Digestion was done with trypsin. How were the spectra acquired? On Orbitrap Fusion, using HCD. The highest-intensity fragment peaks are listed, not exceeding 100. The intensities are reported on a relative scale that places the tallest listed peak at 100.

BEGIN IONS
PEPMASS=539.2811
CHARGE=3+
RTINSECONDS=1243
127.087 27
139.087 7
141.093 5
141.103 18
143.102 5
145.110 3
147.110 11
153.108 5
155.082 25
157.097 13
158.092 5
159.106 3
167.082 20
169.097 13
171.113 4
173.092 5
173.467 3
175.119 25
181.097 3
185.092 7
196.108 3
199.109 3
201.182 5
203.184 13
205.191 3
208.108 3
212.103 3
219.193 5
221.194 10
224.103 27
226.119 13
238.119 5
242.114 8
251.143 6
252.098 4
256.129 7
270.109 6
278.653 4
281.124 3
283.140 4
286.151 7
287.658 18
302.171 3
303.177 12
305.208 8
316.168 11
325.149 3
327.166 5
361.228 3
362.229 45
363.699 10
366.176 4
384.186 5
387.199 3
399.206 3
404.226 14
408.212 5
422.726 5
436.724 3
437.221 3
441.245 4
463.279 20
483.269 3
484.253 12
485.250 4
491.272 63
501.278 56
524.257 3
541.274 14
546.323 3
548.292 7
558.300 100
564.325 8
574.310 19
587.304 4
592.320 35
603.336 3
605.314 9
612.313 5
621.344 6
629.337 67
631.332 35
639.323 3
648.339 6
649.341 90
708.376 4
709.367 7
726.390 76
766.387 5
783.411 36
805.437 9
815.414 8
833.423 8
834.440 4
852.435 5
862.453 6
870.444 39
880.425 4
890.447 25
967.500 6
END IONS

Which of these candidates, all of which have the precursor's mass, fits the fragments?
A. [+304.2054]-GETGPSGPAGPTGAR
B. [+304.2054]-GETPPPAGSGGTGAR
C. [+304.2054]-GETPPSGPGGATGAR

The answer is A, [+304.2054]-GETGPSGPAGPTGAR.

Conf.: secure
Ions assigned: 175.119: y1; 303.177: y3; 404.226: y4; 501.278: y5; 251.143: y5++; 558.300: y6; 629.337: y7; 726.390: y8; 363.699: y8++; 783.411: y9; 870.444: y10; 967.500: y11; 484.253: y11++; 491.272: b2; 592.320: b3; 649.341: b4; 890.447: b7; 158.092: y1-NH3; 286.151: y3-NH3; 387.199: y4-NH3; 483.269: y5-H2O; 541.274: y6-NH3; 612.313: y7-NH3; 708.376: y8-H2O; 709.367: y8-NH3; 766.387: y9-NH3; 852.435: y10-H2O; 574.310: b3-H2O; 631.332: b4-H2O; 815.414: b6-H2O; 463.279: a2; 564.325: a3; 862.453: a7; 127.087: GP-CO internal; 141.103: PA-CO internal; 155.082: GP internal; 157.097: PS-CO internal; 167.082: PS-H2O internal; 169.097: PA internal; 171.113: PT-CO internal; 181.097: PT-H2O internal; 185.092: PS internal; 199.109: PT internal; 224.103: GPS-H2O internal; 226.119: GPA internal; 238.119: TGP-H2O internal; 242.114: GPS internal; 256.129: TGP internal; 283.140: GPAG internal; 327.166: AGPT internal